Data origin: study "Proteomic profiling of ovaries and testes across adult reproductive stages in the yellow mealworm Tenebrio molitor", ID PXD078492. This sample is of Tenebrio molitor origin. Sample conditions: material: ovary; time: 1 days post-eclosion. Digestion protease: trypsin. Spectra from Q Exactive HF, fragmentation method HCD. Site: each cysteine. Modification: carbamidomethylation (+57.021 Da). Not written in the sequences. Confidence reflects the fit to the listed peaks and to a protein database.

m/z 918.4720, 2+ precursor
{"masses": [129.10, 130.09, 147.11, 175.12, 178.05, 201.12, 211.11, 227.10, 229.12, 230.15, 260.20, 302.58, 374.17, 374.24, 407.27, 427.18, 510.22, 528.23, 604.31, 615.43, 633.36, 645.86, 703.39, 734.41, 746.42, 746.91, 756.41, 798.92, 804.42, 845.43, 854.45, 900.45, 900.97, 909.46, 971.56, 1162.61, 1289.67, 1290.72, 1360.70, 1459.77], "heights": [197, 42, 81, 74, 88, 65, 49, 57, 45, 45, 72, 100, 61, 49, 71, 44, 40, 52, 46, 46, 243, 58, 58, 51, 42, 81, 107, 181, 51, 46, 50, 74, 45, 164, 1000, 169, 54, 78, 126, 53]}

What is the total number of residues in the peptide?
Its length is 16 residues.

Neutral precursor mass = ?
Multiplying (m/z − 1.00728) by 2 gives a neutral mass of 1834.929 Da.

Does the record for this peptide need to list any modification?
Nope.

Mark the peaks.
[(147.11, "y1 +K"), (260.20, "y2 +I"), (407.27, "y3 +F"), (633.36, "y5 +PE"), (734.41, "y6 +T"), (1162.61, "y10"), (1290.72, "y11 +K"), (645.86, "y11++"), (746.91, "y13++ +TT"), (804.42, "y14++ +D"), (229.12, "b2 +EV"), (845.43, "b15++"), (129.10, "y1-H2O"), (130.09, "y1-NH3"), (211.11, "b2-H2O"), (427.18, "b4-H2O"), (528.23, "b5-H2O"), (201.12, "a2"), (374.17, "internal-PEF")]

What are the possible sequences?
EVDTTKGENKTPEFIK
How sure: 99%
Other possibilities: none